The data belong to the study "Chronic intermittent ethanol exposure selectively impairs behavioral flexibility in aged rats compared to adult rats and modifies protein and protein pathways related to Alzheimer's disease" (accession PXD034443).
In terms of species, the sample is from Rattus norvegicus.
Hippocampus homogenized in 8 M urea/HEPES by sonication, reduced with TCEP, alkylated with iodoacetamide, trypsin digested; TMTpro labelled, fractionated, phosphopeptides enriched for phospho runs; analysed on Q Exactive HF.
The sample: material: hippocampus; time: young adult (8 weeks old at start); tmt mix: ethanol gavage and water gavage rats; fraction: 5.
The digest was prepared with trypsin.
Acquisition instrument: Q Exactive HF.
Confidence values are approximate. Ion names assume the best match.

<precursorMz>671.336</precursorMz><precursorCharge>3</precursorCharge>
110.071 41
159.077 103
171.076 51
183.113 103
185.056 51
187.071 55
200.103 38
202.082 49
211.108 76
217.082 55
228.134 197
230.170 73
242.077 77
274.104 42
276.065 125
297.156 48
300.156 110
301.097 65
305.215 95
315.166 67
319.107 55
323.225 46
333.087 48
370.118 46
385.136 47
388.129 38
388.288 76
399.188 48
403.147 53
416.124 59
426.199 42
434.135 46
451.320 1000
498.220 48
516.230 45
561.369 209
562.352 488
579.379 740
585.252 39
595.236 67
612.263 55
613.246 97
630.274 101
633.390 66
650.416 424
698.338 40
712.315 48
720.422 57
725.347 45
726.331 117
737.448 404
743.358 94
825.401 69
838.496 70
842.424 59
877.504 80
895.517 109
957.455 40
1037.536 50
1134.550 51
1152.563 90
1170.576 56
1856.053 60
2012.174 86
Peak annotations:
m/z 451.320: y1 +K(+304.21)
m/z 579.379: y2 +Q
m/z 650.416: y3 +A
m/z 737.448: y4 +S
m/z 838.496: y5 +T
m/z 895.517: y6 +G
m/z 1170.576: y8 +DC(+57.02)
m/z 228.134: b2 +LN
m/z 315.166: b3 +S
m/z 630.274: b6 +EGE
m/z 743.358: b7 +L
m/z 842.424: b8 +V
m/z 957.455: b9 +D
m/z 561.369: y2-H2O
m/z 562.352: y2-NH3
m/z 633.390: y3-NH3
m/z 720.422: y4-NH3
m/z 877.504: y6-H2O
m/z 1037.536: y7-H2O
m/z 1152.563: y8-H2O
m/z 211.108: b2-NH3
m/z 297.156: b3-H2O
m/z 426.199: b4-H2O
m/z 612.263: b6-H2O
m/z 613.246: b6-NH3
m/z 725.347: b7-H2O
m/z 726.331: b7-NH3
m/z 825.401: b8-NH3
m/z 159.077: int(GT)
m/z 187.071: int(EG)
m/z 200.103: int(AQ)
m/z 202.082: int(NS)
m/z 217.082: int(SE)
m/z 274.104: int(SEG)
m/z 276.065: int(DC(+57.02))
m/z 300.156: int(GEL)
m/z 301.097: int(C(+57.02)GT-H2O)
m/z 319.107: int(C(+57.02)GT)
m/z 333.087: int(DC(+57.02)G)
m/z 403.147: int(SEGE)
m/z 434.135: int(DC(+57.02)GT)
m/z 305.215: whole tag
Best match: LNSEGELVDC(+57.02)GTSAQK(+304.21), probability 99%
Modifications: carbamidomethylation on C10 and a TMTpro tag on K16; Elemental formula: C76[13C]7H139N21[15N]2O32S; Explained intensity: 83%; Bonds covered: 12 of 15; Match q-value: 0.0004